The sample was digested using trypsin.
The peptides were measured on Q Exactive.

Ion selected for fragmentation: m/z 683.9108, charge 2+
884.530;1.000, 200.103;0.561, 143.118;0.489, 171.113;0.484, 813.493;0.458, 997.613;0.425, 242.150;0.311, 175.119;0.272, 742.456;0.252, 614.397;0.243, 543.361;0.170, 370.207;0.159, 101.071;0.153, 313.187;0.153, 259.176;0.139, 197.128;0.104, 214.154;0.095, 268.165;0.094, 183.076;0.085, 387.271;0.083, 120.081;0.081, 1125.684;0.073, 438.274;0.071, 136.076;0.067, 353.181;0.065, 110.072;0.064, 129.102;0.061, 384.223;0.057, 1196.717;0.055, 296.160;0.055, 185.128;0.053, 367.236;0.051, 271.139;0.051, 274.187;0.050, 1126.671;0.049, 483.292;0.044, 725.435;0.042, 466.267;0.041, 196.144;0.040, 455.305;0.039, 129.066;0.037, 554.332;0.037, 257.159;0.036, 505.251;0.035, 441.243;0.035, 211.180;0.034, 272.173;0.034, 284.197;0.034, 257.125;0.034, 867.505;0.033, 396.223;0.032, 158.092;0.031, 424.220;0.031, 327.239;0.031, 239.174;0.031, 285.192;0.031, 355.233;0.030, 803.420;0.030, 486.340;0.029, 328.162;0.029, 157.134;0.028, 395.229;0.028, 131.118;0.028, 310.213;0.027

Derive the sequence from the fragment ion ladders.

The neutral mass of the precursor (m/z 683.9108, 2+) is 1365.807 Da.

Here is the y series, read from the C-terminus and starting from water plus a proton (19.018):
y1 175.119: +156.101 = R
y2 274.187: +99.068 = V
y3 387.271: +113.084 = L/I
y4 486.340: +99.069 = V
y5 543.361: +57.021 = G
y6 614.397: +71.036 = A
y7 742.456: +128.059 = Q
y8 813.493: +71.037 = A
y9 884.530: +71.037 = A
y10 997.613: +113.083 = L/I
y12 1196.717: +199.104 = a gap that fits A + Q (order open)
MH+ exceeds the last y ion by 170.10, corresponding to a gap that fits A + V, or G + L/I (order open)

b series, N-terminal residue first, counted from a proton (1.007):
b2 171.113: +170.106 = a gap that fits A + V, or G + L/I (order open)
b3 242.150: +71.037 = A
b4 370.207: +128.057 = Q
b5 483.292: +113.085 = L/I
b6 554.332: +71.040 = A

Sequence with mass gaps: <170.106>AQLAAQAGVLVR. L stands for leucine or isoleucine, which have the same mass.

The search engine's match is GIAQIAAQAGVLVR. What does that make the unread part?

- GI: calculated 170.106, observed 170.106
Total: 1365.809 Da calculated, 1365.807 Da from the precursor.

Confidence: secure, 99%
Peak labels: imm Q = 101.07 | int AG = 129.07 | a(2) = 143.12 | int IA-CO = 157.13 | y(1)-NH3 = 158.09 | b(2) = 171.11 | y(1) = 175.12 | int IA = 185.13 | int AQ = 200.10 | a(3) = 214.15 | b(3) = 242.15 | int QAG = 257.13 | y(2)-NH3 = 257.16 | int AAQ = 271.14 | y(2) = 274.19 | int IAQ = 313.19 | int AQAG = 328.16 | b(4)-NH3 = 353.18 | b(4) = 370.21 | int AQIA = 384.22 | y(3) = 387.27 | b(5)-NH3 = 466.27 | b(5) = 483.29 | y(4) = 486.34 | y(5) = 543.36 | b(6) = 554.33 | y(6) = 614.40 | y(7)-NH3 = 725.44 | y(7) = 742.46 | y(8) = 813.49 | y(9)-NH3 = 867.51 | y(9) = 884.53 | y(10) = 997.61 | y(12) = 1196.72